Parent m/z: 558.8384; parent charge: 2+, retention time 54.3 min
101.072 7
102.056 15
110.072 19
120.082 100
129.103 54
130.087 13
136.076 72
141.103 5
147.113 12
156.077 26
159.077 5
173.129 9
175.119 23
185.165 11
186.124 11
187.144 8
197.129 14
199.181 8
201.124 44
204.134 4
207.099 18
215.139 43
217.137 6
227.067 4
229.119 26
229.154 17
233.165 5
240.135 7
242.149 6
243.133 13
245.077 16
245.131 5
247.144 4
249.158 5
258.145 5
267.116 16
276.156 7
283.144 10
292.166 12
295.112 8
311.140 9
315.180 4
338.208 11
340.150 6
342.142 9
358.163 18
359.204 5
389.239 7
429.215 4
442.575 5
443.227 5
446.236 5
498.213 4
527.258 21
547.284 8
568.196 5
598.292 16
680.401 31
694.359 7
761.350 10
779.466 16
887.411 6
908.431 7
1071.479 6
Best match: (pyro)-QLLVYKIEK (near certain)
Matched intensity: 29%; Bonds covered: 5 of 8; Source protein: Lipoprotein (FUT82_09020, A0A0B7GX95)
Ions assigned:
ion	m/z
y1	147.113
y2	276.156
y3	389.239
y5	680.401
y6	779.466
b3	338.208
y1-H2O	129.103
y1-NH3	130.087
y2-H2O	258.145
a2	197.129
imm(Q)	101.072
imm(E)	102.056
imm(Y)	136.076
Apparently also in the isolation window: LEDIMYFYAGKGEH [z=3] - y1 156.077, b2 243.133, y3 342.142, b3 358.163, y5 527.258, y6 598.292, y8 908.431

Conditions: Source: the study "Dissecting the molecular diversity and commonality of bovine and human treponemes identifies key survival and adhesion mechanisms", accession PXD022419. Sample conditions: material: cell pellet. Proteolysis: trypsin. MS used: Q Exactive.